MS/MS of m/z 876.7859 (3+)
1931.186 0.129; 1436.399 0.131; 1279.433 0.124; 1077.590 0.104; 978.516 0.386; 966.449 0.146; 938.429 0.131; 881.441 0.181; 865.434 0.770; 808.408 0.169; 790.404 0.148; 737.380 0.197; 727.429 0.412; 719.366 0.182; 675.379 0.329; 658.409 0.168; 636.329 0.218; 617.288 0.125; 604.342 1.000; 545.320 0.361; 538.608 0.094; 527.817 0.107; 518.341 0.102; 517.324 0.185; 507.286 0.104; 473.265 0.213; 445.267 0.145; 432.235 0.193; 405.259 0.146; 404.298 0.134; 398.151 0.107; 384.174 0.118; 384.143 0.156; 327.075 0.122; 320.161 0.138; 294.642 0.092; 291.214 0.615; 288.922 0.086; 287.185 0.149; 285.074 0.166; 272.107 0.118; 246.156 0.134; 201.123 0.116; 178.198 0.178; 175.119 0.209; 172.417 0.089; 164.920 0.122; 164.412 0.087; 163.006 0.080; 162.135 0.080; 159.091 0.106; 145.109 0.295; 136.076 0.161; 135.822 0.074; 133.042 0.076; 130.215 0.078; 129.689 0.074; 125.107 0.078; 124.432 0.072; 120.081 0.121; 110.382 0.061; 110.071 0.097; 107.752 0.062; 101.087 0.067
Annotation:
291.214	y(1)
507.286	y(3)
604.342	y(4)
675.379	y(5)
966.449	y(7)
719.366	y(12)++
287.185	b(2)
473.265	b(3)
636.329	b(4)
737.380	b(5)
808.408	b(6)
865.434	b(7)
978.516	b(8)
1077.590	b(9)
790.404	b(6)-H2O
445.267	a(3)
201.123	internal-LS
133.042	C(cam) immonium
136.076	Y immonium
159.091	W immonium
145.109	whole tag
Peptide candidates:
* (itraq4)-AAWYTAGIVGGLSTVAMC(cam)APSEK(itraq4), near certain
PTMs: an iTRAQ 4-plex tag on the N-terminus, carbamidomethylation on C18 and an iTRAQ 4-plex tag on K23; Monoisotopic mass: 2627.3331 Da; Error: +1.0 ppm; Bonds covered: 14 of 22; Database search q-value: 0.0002; From protein: Growth hormone-inducible transmembrane protein (Ghitm, Q91VC9); Protein positions: 219-241; Observed mass: 2627.336 Da

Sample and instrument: The sample was sourced from Mus musculus. The sample: material: sperm; itraq mix: Cmtm4 knockout and wild type. The digest was prepared with trypsin. Instrument used: Q Exactive.